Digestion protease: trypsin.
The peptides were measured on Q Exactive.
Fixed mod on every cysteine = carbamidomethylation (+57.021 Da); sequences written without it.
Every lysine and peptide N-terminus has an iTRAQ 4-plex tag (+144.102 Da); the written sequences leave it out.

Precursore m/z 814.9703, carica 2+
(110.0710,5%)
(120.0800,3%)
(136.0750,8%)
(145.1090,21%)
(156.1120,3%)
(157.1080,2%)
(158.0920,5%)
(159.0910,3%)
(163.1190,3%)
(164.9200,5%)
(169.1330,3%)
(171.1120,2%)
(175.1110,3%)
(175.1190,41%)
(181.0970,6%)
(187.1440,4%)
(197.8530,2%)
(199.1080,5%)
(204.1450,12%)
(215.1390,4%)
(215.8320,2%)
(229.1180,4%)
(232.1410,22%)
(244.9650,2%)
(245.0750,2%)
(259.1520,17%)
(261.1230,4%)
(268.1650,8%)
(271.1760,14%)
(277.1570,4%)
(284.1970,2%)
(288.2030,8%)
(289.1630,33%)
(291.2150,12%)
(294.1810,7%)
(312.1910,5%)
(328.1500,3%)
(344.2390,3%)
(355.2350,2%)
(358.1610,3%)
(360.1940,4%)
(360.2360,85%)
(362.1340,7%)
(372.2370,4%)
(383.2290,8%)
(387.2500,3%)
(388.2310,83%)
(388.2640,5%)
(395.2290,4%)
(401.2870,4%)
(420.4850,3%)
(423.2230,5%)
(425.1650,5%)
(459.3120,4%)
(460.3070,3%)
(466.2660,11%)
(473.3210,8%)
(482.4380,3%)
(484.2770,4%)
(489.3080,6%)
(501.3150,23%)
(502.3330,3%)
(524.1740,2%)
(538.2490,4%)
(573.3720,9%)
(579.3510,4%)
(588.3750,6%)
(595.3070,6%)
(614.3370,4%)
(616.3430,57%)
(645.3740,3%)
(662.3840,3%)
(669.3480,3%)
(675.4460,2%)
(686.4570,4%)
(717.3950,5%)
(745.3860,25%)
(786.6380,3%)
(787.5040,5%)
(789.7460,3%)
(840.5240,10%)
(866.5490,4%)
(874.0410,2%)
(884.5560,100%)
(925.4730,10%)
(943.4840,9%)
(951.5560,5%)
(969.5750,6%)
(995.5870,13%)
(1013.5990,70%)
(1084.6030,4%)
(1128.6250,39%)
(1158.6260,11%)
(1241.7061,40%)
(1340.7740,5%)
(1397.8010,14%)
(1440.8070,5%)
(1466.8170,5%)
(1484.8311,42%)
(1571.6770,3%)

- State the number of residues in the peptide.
  Residues: 14.

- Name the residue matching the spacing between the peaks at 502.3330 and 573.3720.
  Subtraction gives 71.0390, which matches the residue mass of alanine (A) (71.0371).

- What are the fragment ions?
  y1+ +R 175.12, y2+ +L 288.20, y3+ +I 401.29, y4+ +T 502.33, y5+ +A 573.37, y6+ +I 686.46, y7+ +T 787.50, y8+ +P 884.56, y9+ +E 1013.60, y10+ +D 1128.63, y11+ +L 1241.71, y12+ +V 1340.77, y13+ +G 1397.80, b1+ +S 232.14, b2+ +G 289.16, b3+ +V 388.23, b4+ +L 501.32, b5+ +D 616.34, b6+ +E 745.39, b8+ +PT 943.48, y1-H2O+ 157.11, y1-NH3+ 158.09, y2-NH3+ 271.18, y8-H2O+ 866.55, y9-H2O+ 995.59, y12-NH3++ 662.38, b8-H2O+ 925.47, a1+ 204.15, a3+ 360.24, a4+ 473.32, a6+ 717.40, int PT-CO 171.11, int PT-H2O 181.10, int TI-CO 187.14, int PT 199.11, int TI 215.14, int LD 229.12, int DE 245.08, int PTI-H2O 294.18, int PTI 312.19, int EPT 328.15, int LDE 358.16, int PTIA 383.23, int PTIAT 484.28, cleaved tag 145.11

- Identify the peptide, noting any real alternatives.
  SGVLDEPTIATILR
Confidence: 99%